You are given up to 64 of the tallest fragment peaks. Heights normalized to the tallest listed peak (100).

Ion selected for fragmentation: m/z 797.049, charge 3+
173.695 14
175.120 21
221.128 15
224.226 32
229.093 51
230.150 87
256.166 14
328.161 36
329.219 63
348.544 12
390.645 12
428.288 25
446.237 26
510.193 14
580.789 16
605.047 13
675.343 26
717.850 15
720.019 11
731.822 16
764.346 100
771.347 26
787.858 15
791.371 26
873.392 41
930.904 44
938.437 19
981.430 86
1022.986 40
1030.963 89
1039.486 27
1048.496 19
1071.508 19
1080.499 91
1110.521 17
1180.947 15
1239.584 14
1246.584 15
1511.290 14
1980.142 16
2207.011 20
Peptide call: TKVVTDGFSSEQATSNSAEM(+15.99)KR (confidence 90%)
Molecular formula: C97H161N29O39S | Explained intensity: 55% | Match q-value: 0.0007 | Source protein: NAD(+) hydrolase sarm1 (Sarm, Q6IDD9) | Taxon: Drosophila melanogaster | Measured neutral mass: 2388.125 Da
What each peak is: y1 = 175.12, b2 = 230.15, b5-H2O++ = 256.17, b3 = 329.22, b4 = 428.29, y14++ = 771.35, p-NH3+++ = 791.37, y16++ = 873.39, y17++ = 930.90, y8 = 938.44, y18++ = 981.43, y19++ = 1030.96, y9 = 1039.49, y20-CH4SO++ = 1048.50, y20++ = 1080.50, y10 = 1110.52

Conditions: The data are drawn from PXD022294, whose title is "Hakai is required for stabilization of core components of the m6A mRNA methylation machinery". The analysed material came from Drosophila melanogaster. Recorded for this sample: strain: S2R+; material: cells; genotype: control knockdown (lacZ dsRNA). Protein digestion was performed with trypsin. Instrument used: Q Exactive Plus. Fragmentation used: HCD.